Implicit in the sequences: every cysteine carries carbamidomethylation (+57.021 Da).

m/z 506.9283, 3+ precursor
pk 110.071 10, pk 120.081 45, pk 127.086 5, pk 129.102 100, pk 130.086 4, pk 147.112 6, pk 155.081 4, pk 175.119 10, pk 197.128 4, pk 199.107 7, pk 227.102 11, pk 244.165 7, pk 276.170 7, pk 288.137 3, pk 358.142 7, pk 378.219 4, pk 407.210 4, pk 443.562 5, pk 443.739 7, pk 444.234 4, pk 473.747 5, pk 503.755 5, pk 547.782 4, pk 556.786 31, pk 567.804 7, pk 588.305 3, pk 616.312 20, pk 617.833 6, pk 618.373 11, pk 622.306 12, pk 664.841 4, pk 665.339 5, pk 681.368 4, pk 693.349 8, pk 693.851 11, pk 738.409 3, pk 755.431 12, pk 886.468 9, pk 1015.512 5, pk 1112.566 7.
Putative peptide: FKMPEMHFRAPK
Assignment confidence: confident, 99%
Molecular formula: C70H107N19O15S2 | Share of listed intensity explained: 74% | Cleavages seen: 8 of 11 | Observed mass: 1517.763 Da
Ions assigned: 110.07 = immonium H, 120.08 = immonium F, 129.10 = y1-H2O, 130.09 = y1-NH3, 147.11 = y1, 199.11 = internal-PE-CO, 227.10 = internal-PE, 244.17 = y2, 276.17 = b2, 358.14 = internal-MPE, 378.22 = y6++, 407.21 = b3, 443.74 = y7++, 547.78 = y9-H2O++, 556.79 = y9++, 618.37 = y5, 622.31 = y10++, 738.41 = y6-NH3, 755.43 = y6, 886.47 = y7, 1015.51 = y8, 1112.57 = y9

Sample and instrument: The origin of the sample is Homo sapiens. Experimental condition: clinical group: rheumatoid arthritis; material: CD14+ monocytes; method: LC-MS/MS Q Exactive. Digested with trypsin. Frag. method: HCD.